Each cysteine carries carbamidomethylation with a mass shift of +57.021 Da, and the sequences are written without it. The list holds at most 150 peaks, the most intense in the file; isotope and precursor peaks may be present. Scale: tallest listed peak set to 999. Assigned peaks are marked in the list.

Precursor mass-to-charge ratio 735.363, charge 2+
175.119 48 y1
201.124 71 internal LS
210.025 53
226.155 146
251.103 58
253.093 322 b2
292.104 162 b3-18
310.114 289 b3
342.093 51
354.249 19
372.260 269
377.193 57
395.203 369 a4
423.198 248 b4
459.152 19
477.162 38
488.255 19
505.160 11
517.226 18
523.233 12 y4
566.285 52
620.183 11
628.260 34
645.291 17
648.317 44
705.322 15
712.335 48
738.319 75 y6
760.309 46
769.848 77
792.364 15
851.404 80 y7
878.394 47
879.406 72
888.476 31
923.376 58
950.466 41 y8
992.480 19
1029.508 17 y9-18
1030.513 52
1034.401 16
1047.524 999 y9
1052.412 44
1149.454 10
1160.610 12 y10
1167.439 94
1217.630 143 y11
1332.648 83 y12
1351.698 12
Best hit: HDGIPVLSQTSCR, probability 0.99
Matched intensity: 65%
Bonds covered: 9 of 12
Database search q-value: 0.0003
Protein match: Complement component C8 alpha chain (c8a, A0A1S3LZ65)
Neutral mass: 1468.711 Da
Stretches of unproven order: S8-Q9, T10-C12

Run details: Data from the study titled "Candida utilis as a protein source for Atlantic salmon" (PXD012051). Taxonomy: Salmo salar. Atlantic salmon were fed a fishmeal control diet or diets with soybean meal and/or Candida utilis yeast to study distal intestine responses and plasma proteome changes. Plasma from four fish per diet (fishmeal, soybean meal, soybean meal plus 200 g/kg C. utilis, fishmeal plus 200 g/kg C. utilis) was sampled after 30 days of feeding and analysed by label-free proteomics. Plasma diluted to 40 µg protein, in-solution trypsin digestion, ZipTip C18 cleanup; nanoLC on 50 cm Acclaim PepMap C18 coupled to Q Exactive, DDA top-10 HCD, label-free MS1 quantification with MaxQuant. Conditions of this sample: material: blood plasma. Protease for the digest: trypsin. Source instrument: Q Exactive.